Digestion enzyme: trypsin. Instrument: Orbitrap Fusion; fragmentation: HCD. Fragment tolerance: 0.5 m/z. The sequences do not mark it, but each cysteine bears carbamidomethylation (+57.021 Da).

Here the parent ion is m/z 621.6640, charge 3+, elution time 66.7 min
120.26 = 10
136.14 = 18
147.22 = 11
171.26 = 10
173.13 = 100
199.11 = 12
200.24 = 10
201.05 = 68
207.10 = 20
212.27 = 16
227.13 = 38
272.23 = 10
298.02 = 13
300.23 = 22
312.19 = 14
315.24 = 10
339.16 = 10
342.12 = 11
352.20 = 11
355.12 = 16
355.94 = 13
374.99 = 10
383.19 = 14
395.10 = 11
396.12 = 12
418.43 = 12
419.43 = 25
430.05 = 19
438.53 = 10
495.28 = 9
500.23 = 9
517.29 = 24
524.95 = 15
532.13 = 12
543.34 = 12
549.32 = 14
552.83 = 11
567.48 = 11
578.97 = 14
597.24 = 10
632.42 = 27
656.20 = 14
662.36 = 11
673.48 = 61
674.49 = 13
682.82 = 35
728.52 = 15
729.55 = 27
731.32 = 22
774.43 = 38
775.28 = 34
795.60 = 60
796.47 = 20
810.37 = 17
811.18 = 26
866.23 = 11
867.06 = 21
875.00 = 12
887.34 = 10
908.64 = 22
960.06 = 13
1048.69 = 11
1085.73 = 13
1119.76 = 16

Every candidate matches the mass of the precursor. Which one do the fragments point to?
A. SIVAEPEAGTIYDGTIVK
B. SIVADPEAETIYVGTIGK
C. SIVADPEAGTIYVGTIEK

A. A count of matched b and y ions gives 10 for A, 4 for B and 3 for C.

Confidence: high, 99%
Fragment ions:
- a2, 173.13
- b2, 201.05
- y13-18(2+) or b13(2+), 673.48
- y7, 795.60
- y13(2+), 682.82
- y6, 632.42
- y5, 517.29
- b3, 300.23
- y8, 908.64
- y7 iso1, 796.47
- imm Y, 136.14
- y1, 147.22
- a3, 272.23
- b6, 597.24
- b5, 500.23